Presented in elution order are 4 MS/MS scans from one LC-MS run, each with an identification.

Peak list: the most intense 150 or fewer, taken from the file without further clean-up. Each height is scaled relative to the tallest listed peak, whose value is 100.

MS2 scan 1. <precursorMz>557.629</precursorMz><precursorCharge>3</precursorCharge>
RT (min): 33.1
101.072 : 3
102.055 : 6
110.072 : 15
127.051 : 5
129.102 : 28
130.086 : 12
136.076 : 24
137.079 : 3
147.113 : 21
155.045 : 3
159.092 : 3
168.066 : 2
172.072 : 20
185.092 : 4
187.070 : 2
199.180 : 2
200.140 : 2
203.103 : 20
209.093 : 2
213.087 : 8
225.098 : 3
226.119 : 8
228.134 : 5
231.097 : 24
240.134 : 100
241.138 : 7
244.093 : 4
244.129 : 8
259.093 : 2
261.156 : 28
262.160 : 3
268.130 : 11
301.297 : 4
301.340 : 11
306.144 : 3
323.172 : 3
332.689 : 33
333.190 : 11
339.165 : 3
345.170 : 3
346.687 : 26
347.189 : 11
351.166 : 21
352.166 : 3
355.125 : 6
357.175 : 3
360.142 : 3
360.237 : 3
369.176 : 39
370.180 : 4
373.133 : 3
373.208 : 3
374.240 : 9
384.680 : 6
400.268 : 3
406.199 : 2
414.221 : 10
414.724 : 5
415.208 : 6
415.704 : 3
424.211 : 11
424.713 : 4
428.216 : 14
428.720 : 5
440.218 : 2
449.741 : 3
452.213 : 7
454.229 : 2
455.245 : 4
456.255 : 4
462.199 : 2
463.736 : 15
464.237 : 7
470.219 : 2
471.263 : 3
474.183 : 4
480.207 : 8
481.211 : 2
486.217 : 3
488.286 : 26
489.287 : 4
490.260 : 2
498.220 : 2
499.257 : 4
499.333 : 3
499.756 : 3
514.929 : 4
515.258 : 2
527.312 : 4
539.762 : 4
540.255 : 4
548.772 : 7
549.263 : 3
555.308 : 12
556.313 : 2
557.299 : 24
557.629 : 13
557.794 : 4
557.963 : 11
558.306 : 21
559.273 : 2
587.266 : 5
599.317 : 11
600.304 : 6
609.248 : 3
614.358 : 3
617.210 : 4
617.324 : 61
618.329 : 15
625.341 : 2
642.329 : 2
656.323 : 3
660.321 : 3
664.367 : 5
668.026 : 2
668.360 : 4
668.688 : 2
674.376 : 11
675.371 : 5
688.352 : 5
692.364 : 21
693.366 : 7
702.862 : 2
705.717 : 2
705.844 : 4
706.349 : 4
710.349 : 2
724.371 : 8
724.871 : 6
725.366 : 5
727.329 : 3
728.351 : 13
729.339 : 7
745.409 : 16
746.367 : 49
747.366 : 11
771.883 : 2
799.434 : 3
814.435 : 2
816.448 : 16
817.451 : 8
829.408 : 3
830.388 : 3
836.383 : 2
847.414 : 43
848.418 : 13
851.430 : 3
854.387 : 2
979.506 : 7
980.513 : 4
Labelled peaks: 147.113: y1 | 360.237: y3 | 674.376: y5 | 745.409: y6 | 373.208: y6^2 | 816.448: y7 | 979.506: y8 | 490.260: y8^2 | 345.170: b3 | 555.308: b5 | 692.364: b6 | 346.687: b6^2 | 428.216: b7^2 | 463.736: b8^2 | 499.257: b9^2 | 656.323: b11^2 | 129.102: y1-18 | 130.086: y1-17 | 471.263: y4-17 | 424.211: b4-18 | 527.312: a5 | 664.367: a6 | 557.629: parent^3 | 306.144: YAA internal | 101.072: Imm-Q | 110.072: Imm-H | 136.076: Imm-Y | 159.092: Imm-W | 137.079: Imm-Y iso1 | 347.189: b6^2 iso1 | 428.720: b7^2 iso1 | 464.237: b8^2 iso1 | 499.756: b9^2 iso1 | 556.313: b5 iso1 | 557.963: parent^3 iso1 | 693.366: b6 iso1 | 817.451: y7 iso1 | 980.513: y8 iso1
Sequence: GMRPLHYAAWQGRK
Reliability: 0.99
Calculated monoisotopic mass: 1669.8623 Da
Intensity explained: 27%
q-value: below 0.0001

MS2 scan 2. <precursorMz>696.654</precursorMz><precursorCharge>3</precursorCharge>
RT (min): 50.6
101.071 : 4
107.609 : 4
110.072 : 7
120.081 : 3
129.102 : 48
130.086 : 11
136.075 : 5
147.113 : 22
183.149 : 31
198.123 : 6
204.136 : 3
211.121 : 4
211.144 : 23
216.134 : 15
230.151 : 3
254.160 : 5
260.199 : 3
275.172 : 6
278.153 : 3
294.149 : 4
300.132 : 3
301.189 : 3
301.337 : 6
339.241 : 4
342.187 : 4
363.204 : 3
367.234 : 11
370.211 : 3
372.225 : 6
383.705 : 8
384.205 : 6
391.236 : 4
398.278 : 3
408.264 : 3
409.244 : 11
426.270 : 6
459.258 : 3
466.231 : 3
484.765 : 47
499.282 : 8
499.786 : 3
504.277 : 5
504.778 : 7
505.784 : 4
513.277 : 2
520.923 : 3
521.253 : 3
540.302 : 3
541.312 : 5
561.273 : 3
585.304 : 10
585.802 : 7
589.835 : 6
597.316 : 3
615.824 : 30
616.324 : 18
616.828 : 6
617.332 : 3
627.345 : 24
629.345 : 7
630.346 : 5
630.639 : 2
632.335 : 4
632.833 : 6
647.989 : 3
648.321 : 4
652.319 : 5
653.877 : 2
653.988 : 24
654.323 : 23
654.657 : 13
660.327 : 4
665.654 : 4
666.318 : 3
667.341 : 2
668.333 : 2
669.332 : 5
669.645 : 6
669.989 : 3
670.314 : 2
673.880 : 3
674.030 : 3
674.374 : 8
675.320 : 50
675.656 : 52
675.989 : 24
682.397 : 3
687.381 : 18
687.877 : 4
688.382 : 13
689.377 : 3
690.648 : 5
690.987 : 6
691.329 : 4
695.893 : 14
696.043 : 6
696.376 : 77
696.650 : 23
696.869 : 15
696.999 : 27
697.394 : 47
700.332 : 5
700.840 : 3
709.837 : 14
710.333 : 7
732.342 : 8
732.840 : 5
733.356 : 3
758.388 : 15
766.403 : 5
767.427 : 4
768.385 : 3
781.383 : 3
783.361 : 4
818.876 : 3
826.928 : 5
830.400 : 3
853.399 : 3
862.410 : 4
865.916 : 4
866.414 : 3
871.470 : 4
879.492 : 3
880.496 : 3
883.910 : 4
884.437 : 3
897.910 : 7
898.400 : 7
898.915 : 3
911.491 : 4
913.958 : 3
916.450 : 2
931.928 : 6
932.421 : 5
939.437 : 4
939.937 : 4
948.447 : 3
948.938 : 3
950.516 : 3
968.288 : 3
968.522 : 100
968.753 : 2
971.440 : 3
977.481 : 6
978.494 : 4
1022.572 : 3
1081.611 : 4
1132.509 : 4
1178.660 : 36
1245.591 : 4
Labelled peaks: 147.113: y1 | 294.149: y2 | 541.312: b5 | 513.277: b9^2 | 652.319: b11^2 | 709.837: b12^2 | 783.361: b13^2 | 818.876: b14^2 | 897.910: b16^2 | 971.440: b17^2 | 129.102: y1-18 | 130.086: y1-17 | 230.151: y2-64 | 301.189: y3-64 | 211.121: b2-17 | 198.123: b4-17^2 | 504.277: b9-18^2 | 853.399: b15-18^2 | 675.320: parent-64^3 | 690.648: parent-18^3 | 101.071: Imm-Q | 136.075: Imm-Y | 675.656: parent-64^3 iso1 | 675.989: parent-64^3 iso2 | 690.987: parent-18^3 iso1 | 710.333: b12^2 iso1
Sequence: ARLAEQAERYDDM[+15.9949]ASAM[+15.9949]K
Reliability: 0.90
Calculated monoisotopic mass: 2086.9412 Da
Intensity explained: 22%
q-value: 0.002
Looks chimeric with: SKPIPIMPASPQK (2+), giving 216.134: b2 | 275.172: y2 | 372.225: y3 | 426.270: b4 | 459.258: y4 | 627.345: y6 | 758.388: y7 | 871.470: y8 | 968.522: y9 | 1022.572: b10 | 1081.611: y10 | 1178.660: y11

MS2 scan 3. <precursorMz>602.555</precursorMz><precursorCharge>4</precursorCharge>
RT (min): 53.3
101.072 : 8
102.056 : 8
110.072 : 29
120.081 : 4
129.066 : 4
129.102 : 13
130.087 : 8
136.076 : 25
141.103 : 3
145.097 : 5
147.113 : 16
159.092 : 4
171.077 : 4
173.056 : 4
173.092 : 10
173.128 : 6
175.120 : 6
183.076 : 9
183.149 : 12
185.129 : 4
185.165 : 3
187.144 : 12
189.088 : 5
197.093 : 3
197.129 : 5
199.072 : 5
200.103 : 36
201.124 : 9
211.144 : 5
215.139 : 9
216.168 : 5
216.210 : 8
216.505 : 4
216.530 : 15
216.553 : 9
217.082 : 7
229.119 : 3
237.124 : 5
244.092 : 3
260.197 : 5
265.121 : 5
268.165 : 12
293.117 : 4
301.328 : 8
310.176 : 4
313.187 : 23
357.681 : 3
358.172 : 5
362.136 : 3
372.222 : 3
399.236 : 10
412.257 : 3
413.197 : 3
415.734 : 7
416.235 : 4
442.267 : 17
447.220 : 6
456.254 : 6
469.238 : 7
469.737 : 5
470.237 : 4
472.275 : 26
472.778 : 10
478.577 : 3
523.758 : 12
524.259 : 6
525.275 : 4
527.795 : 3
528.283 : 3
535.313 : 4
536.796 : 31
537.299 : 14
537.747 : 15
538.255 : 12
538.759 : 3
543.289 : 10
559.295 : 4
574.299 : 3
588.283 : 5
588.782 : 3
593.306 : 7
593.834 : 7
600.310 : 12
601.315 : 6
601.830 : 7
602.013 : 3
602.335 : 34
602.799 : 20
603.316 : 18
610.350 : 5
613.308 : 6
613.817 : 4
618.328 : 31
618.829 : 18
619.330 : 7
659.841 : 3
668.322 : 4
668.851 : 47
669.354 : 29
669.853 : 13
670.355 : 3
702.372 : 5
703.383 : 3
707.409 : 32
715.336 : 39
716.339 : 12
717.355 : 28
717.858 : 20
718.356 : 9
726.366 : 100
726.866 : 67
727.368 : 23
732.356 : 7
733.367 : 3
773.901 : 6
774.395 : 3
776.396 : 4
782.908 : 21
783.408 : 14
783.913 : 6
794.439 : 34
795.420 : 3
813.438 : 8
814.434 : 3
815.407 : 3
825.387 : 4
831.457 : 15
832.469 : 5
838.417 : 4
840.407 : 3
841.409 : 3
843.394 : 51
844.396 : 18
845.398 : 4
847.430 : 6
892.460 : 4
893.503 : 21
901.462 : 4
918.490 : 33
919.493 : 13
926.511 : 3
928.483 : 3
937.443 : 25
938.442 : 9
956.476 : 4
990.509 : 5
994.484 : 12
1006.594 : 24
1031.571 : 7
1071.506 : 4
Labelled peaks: 175.120: y1 | 415.734: y8^2 | 472.275: y9^2 | 536.796: y10^2 | 618.328: y11^2 | 668.851: y12^2 | 726.366: y13^2 | 782.908: y14^2 | 399.236: b3 | 456.254: b4 | 543.289: b5 | 600.310: b6 | 715.336: b7 | 358.172: b7^2 | 843.394: b8 | 956.476: b9 | 1071.506: b10 | 813.438: y8-17 | 926.511: y9-17 | 527.795: y10-18^2 | 528.283: y10-17^2 | 659.841: y12-18^2 | 717.355: y13-18^2 | 773.901: y14-18^2 | 838.417: y15-17^2 | 525.275: b5-18 | 825.387: b8-18 | 413.197: b8-18^2 | 994.484: b19-18^2 | 928.483: a9 | 129.066: GA internal | 173.056: GD internal | 173.128: LS-28 internal | 189.088: DT-28 internal | 199.072: DT-18 internal | 201.124: LS internal | 217.082: DT internal | 229.119: ID internal | 244.092: DQ internal | 101.072: Imm-Q | 102.056: Imm-E | 136.076: Imm-Y | 416.235: y8^2 iso1 | 472.778: y9^2 iso1 | 537.299: y10^2 iso1 | 601.315: b6 iso1 | 618.829: y11^2 iso1 | 619.330: y11^2 iso2 | 669.354: y12^2 iso1 | 669.853: y12^2 iso2 | 670.355: y12^2 iso3 | 716.339: b7 iso1 | 717.858: y13-18^2 iso1 | 718.356: y13-18^2 iso2 | 726.866: y13^2 iso1 | 727.368: y13^2 iso2 | 783.408: y14^2 iso1 | 783.913: y14^2 iso2 | 814.434: y8-17 iso1 | 844.396: b8 iso1 | 845.398: b8 iso2
Sequence: RIEGSGDQIDTYELSGGARINR
Reliability: 0.99
Calculated monoisotopic mass: 2406.1888 Da
Intensity explained: 51%
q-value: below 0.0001
Looks chimeric with: AQLVSPPAPPTK (2+), giving 147.113: y1 | 200.103: b2 | 313.187: b3 | 412.257: b4 | 442.267: y4 | 707.409: y7 | 794.439: y8 | 893.503: y9 | 1006.594: y10

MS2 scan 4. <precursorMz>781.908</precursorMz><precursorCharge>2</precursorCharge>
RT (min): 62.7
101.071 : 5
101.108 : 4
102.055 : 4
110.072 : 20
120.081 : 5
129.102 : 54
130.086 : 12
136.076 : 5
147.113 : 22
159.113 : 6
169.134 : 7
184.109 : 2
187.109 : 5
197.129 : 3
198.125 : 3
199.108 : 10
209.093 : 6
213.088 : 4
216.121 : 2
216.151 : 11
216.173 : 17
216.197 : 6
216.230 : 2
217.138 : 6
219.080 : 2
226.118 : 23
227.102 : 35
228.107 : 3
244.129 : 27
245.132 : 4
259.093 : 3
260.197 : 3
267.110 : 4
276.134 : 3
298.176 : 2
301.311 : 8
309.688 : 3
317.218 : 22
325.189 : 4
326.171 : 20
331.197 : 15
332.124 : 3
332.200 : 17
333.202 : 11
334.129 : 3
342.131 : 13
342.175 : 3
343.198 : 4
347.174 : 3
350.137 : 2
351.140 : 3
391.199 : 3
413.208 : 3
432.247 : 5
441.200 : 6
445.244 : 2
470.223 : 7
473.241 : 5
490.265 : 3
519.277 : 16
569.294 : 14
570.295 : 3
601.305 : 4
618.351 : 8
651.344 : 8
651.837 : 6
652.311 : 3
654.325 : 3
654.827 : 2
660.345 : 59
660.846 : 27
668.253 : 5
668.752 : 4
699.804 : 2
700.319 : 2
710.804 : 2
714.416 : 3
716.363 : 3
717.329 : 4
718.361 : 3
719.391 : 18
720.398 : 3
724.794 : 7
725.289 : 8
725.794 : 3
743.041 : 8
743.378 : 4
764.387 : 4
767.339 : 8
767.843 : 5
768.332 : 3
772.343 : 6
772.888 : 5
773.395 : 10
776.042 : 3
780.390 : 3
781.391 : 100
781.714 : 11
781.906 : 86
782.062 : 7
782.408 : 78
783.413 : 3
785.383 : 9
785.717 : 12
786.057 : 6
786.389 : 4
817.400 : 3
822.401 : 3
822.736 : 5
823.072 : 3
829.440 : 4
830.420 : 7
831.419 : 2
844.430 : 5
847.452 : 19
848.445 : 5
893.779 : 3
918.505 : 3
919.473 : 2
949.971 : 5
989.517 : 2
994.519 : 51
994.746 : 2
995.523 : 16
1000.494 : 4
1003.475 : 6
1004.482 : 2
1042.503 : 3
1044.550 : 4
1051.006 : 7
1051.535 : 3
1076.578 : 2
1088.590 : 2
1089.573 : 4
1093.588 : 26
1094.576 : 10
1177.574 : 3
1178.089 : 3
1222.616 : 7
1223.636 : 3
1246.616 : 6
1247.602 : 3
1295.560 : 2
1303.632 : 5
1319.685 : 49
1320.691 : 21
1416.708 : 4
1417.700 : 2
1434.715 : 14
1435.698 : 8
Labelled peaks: 147.113: y1 | 260.197: y2 | 317.218: y3 | 432.247: y4 | 519.277: y5 | 618.351: y6 | 719.391: y7 | 847.452: y8 | 994.519: y9 | 1093.588: y10 | 1222.616: y11 | 1319.685: y12 | 660.345: y12^2 | 1434.715: y13 | 244.129: b2 | 470.223: b4 | 569.294: b5 | 716.363: b6 | 844.430: b7 | 473.241: b8^2 | 1044.550: b9 | 1303.632: b12 | 652.311: b12^2 | 1416.708: b13 | 129.102: y1-18 | 130.086: y1-17 | 829.440: y8-18 | 830.420: y8-17 | 1076.578: y10-17 | 651.344: y12-18^2 | 651.837: y12-17^2 | 226.118: b2-18 | 227.102: b2-17 | 101.108: a1 | 773.395: parent-17^2 | 781.906: parent^2 | 159.113: VS-28 internal | 187.109: VS internal | 213.088: DP internal | 276.134: FQ internal | 326.171: PEV internal | 342.131: DPE internal | 441.200: DPEV internal | 101.071: Imm-Q | 102.055: Imm-E | 120.081: Imm-F | 228.107: b2-17 iso1 | 245.132: b2 iso1 | 570.295: b5 iso1 | 660.846: y12^2 iso1 | 720.398: y7 iso1 | 782.408: parent^2 iso1 | 831.419: y8-17 iso1 | 995.523: y9 iso1 | 1320.691: y12 iso1 | 1417.700: b13 iso1
Sequence: KDPEVFQTVSDGLK
Reliability: 0.99
Calculated monoisotopic mass: 1561.7988 Da
Intensity explained: 61%
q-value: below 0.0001

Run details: Origin (species): Mus musculus. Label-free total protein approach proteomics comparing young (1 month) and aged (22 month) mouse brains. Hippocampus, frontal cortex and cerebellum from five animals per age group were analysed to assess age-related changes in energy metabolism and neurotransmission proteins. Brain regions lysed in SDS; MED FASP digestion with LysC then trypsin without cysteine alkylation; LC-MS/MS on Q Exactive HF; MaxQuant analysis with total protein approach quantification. The sample: strain: C57BL/10J; extract: SDS lysate, MED FASP LysC and trypsin digest. The enzyme used for digestion was trypsin. Measured on Q Exactive HF (HCD).